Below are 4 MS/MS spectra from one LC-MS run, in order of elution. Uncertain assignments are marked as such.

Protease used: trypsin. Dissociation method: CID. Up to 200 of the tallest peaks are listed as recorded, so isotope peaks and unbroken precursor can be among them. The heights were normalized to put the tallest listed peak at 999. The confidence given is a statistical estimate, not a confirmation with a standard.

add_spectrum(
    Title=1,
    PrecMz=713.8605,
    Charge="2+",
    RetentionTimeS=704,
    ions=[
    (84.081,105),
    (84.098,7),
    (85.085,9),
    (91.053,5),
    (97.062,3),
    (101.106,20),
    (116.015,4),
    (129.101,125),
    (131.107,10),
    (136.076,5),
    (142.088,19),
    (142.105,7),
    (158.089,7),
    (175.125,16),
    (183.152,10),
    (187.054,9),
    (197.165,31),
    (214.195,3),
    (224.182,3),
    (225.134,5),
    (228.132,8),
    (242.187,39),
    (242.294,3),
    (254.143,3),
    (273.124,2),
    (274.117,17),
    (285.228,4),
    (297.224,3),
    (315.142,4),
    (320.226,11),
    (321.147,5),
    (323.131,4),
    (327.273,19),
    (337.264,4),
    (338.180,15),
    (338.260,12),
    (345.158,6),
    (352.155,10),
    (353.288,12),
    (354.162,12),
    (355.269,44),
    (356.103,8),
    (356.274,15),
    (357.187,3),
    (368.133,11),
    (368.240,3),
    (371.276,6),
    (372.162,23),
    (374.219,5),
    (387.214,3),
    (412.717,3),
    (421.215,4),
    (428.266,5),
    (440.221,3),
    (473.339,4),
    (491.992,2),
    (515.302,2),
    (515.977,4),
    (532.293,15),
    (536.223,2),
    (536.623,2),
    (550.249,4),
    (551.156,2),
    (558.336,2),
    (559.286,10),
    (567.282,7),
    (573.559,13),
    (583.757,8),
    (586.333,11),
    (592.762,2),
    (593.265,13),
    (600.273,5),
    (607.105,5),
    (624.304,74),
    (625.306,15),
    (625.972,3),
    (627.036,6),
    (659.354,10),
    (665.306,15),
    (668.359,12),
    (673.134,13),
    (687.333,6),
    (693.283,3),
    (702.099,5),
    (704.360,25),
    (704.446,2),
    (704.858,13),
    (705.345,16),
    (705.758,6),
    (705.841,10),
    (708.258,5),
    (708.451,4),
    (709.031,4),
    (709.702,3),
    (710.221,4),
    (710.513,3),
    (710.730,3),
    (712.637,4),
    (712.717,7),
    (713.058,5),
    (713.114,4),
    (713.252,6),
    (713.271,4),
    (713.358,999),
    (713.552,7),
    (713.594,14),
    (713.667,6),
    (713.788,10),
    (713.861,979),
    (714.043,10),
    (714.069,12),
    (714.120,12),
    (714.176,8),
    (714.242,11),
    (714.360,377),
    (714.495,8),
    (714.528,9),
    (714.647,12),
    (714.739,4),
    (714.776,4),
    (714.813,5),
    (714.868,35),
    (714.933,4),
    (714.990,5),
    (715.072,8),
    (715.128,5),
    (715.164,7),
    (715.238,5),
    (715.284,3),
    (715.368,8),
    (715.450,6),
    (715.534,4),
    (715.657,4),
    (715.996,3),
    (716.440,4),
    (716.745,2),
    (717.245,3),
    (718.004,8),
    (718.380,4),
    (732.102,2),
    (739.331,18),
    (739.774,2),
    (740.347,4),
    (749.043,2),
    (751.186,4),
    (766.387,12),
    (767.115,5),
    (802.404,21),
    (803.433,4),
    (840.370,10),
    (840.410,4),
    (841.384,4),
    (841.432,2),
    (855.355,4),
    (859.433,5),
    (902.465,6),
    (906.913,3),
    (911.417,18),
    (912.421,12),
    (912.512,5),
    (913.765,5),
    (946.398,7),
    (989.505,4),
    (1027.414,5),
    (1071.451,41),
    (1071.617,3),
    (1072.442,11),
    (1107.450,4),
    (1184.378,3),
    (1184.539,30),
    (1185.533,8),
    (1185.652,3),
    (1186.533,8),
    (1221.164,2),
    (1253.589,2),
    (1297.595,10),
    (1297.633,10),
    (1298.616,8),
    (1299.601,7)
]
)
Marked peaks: -
ID: unidentified

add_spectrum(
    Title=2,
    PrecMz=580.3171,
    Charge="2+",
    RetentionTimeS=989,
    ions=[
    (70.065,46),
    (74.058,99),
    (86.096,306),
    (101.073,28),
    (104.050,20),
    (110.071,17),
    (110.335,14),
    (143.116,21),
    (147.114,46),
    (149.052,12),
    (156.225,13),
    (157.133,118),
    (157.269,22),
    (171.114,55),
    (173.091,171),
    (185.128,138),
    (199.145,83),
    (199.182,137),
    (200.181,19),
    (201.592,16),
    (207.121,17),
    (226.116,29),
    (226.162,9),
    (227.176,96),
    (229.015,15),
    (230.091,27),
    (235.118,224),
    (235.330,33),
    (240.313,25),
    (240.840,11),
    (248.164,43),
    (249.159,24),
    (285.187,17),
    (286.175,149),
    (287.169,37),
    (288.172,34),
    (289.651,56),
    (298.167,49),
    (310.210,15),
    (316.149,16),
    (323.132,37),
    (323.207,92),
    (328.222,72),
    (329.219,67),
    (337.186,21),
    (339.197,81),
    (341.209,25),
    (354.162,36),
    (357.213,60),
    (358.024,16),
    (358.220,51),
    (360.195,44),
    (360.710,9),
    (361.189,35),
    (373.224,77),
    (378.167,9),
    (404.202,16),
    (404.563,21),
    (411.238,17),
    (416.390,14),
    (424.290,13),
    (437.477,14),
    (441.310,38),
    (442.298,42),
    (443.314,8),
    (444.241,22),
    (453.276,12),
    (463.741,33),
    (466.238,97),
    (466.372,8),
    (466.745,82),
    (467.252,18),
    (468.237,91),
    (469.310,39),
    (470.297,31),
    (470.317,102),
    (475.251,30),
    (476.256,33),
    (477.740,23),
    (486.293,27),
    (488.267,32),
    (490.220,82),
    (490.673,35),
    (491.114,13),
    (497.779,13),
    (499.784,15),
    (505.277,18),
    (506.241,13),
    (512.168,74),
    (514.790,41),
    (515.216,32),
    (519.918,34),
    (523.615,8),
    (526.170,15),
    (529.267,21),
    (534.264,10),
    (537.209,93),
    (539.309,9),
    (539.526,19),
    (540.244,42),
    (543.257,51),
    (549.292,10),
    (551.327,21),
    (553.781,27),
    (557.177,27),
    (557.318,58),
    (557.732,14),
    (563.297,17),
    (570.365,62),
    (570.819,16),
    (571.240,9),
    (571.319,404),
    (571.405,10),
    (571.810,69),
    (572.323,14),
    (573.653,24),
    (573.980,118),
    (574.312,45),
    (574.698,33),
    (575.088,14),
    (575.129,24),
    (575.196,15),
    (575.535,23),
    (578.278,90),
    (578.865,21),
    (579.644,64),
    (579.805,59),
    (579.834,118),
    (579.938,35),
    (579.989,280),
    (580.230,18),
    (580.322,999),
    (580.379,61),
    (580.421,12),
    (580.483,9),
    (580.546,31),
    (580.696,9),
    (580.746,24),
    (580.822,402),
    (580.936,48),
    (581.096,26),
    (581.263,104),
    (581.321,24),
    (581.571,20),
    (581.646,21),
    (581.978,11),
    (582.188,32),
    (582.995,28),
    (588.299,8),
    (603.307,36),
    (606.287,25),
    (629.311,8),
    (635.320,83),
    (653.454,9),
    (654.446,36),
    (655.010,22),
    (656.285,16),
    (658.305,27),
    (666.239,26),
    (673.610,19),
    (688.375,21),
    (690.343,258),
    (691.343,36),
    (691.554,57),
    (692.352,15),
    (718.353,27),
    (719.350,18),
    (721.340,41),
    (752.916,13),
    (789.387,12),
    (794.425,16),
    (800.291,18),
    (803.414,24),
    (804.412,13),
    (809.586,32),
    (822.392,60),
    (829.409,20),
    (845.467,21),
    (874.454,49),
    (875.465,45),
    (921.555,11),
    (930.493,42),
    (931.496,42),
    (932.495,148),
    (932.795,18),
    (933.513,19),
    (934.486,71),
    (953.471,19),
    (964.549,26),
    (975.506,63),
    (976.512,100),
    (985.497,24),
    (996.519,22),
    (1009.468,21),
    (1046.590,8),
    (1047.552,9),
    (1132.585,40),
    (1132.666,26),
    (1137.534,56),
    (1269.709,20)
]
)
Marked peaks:
147.11 y1
490.22 y4
603.31 y5
690.34 y6
803.41 y7
874.45 y8
975.51 y9
488.27 y9^2
185.13 b2
286.18 b3
357.21 b4
470.30 b5
557.32 b6
339.20 b4-H2O
539.31 b6-H2O
996.52 b10-NH3
157.13 a2
329.22 a4
442.30 a5
571.32 precursor-H2O^2
571.81 precursor-NH3^2
580.32 precursor^2
86.10 imm L/I
691.34 y6+i
692.35 y6+2i
804.41 y7+i
ID: LATALSLNNN(deam)K (confidence 0.60); alternatively LATALSLN(deam)NNK (confidence 0.25); alternatively LATALSLNN(deam)NK (confidence 0.15)

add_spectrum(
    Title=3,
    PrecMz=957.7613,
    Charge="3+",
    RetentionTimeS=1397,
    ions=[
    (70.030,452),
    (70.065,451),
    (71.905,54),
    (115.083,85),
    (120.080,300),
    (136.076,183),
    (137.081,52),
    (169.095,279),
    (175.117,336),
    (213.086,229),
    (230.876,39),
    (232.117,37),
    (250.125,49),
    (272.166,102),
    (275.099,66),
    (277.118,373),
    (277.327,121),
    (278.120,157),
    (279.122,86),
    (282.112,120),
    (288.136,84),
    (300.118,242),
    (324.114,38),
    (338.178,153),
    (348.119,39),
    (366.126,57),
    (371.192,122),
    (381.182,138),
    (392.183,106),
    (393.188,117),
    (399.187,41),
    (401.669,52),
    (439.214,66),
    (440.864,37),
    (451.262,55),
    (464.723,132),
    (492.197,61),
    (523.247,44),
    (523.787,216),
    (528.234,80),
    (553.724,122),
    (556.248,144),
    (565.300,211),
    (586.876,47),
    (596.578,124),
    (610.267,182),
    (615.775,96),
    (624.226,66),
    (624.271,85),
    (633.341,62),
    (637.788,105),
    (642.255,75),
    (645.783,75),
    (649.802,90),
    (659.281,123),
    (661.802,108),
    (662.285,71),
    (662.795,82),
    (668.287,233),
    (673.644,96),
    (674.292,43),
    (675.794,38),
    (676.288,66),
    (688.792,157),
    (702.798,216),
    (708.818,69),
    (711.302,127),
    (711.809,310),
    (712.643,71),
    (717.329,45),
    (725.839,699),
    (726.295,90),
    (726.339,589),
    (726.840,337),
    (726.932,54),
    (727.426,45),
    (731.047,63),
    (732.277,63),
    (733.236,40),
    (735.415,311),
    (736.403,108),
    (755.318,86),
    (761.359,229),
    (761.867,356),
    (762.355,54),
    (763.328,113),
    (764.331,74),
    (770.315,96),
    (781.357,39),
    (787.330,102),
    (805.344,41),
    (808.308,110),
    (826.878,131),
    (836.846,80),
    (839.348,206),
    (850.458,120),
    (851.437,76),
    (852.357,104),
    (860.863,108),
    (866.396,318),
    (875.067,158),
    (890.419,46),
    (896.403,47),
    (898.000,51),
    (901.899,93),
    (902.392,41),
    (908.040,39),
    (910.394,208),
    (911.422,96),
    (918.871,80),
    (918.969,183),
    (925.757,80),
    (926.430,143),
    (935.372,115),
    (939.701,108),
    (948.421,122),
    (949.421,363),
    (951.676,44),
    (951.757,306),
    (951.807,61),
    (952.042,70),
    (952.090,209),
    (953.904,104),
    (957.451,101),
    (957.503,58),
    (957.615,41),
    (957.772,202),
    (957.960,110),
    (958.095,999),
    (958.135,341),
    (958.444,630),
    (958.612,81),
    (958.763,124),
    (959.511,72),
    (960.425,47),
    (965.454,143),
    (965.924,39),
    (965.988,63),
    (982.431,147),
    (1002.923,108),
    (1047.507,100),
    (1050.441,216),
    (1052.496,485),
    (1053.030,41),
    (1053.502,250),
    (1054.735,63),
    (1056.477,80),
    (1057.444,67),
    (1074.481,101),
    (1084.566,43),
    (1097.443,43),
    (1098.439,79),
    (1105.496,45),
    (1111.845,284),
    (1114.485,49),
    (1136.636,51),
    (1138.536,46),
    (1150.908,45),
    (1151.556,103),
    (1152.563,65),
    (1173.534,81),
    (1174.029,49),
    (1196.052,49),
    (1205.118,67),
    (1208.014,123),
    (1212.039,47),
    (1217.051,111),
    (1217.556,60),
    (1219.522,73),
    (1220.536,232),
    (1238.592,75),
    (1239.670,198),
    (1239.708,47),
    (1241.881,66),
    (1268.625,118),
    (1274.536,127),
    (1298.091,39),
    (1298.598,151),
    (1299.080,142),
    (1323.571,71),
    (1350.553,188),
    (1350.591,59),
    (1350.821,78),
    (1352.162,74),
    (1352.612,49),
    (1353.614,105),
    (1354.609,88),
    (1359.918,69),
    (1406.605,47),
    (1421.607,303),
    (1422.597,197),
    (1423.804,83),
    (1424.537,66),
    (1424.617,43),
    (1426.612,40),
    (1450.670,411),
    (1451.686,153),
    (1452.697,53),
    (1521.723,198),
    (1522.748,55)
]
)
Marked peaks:
175.12 y1
338.18 y2
451.26 y3
565.30 y4
735.42 y6
965.45 y8
1052.50 y9
1151.56 y10
1238.59 y11
1353.61 y12
1450.67 y13
725.84 y13^2
1521.72 y14
761.36 y14^2
826.88 y15^2
1298.09 y24^2
277.12 b2
935.37 b8
553.72 b10^2
1219.52 b11
610.27 b11^2
1350.55 b12
675.79 b12^2
1421.61 b13
711.30 b13^2
860.86 b16^2
910.39 b17^2
953.90 b18^2
1097.44 b21^2
948.42 y8-NH3
717.33 y13-NH3^2
960.43 y18-NH3^2
1208.01 y23-NH3^2
624.23 b5-H2O
702.80 b13-NH3^2
852.36 b16-NH3^2
901.90 b17-NH3^2
1002.92 b19-NH3^2
951.76 precursor-H2O^3
169.10 int. AP
213.09 int. PD
300.12 int. PDS
348.12 int. YSN(deam)-H2O
366.13 int. YSN(deam)
399.19 int. PDSV
70.07 imm P
120.08 imm F
136.08 imm Y
278.12 b2+i
726.34 y13^2+i
726.84 y13^2+2i
761.87 y14^2+i
952.09 precursor-H2O^3+i
1053.50 y9+i
1152.56 y10+i
1354.61 y12+i
1451.69 y13+i
1452.70 y13+2i
ID: FEYSN(deam)GHVGNLMAPDSVSDDGLNIYR (confidence 0.90)
Mods: deamidation on N5 | Calculated mass: 2870.2817 Da | Precursor error: -6.8 ppm

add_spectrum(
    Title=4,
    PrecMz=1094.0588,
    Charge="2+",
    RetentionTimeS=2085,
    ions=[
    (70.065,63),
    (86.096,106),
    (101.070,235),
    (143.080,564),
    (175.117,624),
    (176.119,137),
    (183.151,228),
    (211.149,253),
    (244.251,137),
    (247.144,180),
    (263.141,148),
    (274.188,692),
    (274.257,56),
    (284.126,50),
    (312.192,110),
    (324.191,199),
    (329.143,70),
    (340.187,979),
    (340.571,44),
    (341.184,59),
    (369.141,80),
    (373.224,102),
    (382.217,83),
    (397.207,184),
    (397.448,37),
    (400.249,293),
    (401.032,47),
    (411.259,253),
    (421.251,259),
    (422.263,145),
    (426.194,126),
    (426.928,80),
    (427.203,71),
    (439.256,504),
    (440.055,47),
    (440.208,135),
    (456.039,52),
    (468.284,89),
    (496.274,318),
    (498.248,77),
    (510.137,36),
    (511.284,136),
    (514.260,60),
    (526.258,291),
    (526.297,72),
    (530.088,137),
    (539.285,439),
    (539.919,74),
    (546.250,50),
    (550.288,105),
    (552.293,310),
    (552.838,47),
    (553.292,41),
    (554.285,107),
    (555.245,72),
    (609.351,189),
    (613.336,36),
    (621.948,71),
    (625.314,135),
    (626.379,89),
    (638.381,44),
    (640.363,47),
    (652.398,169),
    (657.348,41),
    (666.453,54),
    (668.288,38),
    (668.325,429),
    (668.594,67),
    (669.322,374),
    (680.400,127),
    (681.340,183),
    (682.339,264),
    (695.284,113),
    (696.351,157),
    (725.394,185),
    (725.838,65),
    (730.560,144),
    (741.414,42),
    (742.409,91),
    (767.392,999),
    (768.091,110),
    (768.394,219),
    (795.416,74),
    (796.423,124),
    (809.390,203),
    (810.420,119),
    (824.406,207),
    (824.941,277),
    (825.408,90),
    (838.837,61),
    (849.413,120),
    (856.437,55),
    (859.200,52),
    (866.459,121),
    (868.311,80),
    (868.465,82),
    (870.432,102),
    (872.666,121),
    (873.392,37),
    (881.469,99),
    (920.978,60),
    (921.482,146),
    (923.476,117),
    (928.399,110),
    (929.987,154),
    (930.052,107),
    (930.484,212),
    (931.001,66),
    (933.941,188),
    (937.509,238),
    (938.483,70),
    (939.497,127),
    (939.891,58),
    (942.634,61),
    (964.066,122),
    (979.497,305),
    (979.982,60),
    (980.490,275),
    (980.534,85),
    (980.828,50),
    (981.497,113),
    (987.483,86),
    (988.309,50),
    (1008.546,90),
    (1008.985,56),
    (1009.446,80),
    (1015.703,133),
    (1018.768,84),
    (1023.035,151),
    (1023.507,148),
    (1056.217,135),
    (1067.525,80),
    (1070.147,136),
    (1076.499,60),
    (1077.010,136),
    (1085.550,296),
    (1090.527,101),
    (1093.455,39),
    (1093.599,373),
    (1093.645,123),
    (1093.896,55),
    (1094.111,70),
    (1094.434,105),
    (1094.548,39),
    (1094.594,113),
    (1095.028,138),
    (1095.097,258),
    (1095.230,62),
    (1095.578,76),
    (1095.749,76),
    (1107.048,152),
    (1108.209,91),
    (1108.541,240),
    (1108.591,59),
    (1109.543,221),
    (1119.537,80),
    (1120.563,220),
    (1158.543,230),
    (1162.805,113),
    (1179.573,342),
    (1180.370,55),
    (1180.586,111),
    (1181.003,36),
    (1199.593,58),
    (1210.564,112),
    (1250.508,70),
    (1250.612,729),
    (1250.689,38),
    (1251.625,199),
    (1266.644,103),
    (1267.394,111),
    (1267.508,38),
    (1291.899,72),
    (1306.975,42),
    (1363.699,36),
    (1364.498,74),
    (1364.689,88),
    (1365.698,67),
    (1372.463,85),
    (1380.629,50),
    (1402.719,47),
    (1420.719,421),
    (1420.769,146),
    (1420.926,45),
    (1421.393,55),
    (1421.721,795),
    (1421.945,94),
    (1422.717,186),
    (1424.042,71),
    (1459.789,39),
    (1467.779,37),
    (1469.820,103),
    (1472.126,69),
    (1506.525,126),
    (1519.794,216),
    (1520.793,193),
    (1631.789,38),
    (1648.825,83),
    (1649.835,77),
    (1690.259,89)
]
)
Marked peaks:
175.12 y1
274.19 y2
421.25 y3
552.29 y4
681.34 y5
809.39 y6
979.50 y8
1108.54 y9
1179.57 y10
1250.61 y11
1363.70 y12
1420.72 y13
1519.79 y14
1648.83 y15
881.47 y16^2
929.99 y17^2
987.48 y18^2
1023.04 y19^2
143.08 b1
329.14 b3
426.19 b4
539.29 b5
668.33 b6
767.39 b7
824.41 b8
937.51 b9
1008.55 b10
1090.53 y9-H2O
1402.72 y13-H2O
1631.79 y15-NH3
920.98 y17-H2O^2
921.48 y17-NH3^2
511.28 a5
980.53 a10
1085.55 precursor-NH3^2
247.14 int. FV
340.19 int. PIE
397.21 int. ADPI
439.26 int. PIEV
496.27 int. PIEVG
70.07 imm P
86.10 imm L/I
101.07 imm Q
176.12 y1+i
553.29 y4+i
669.32 b6+i
768.39 b7+i
825.41 b8+i
930.48 y17^2+i
1109.54 y9+i
1180.59 y10+i
1251.63 y11+i
1520.79 y14+i
1649.84 y15+i
ID: (carb)-VADPIEVGIAAEGLQEMFVR (confidence 0.90)
Mods: carbamylation on the N-terminus | Calculated mass: 2186.1042 Da | Precursor error: -0.5 ppm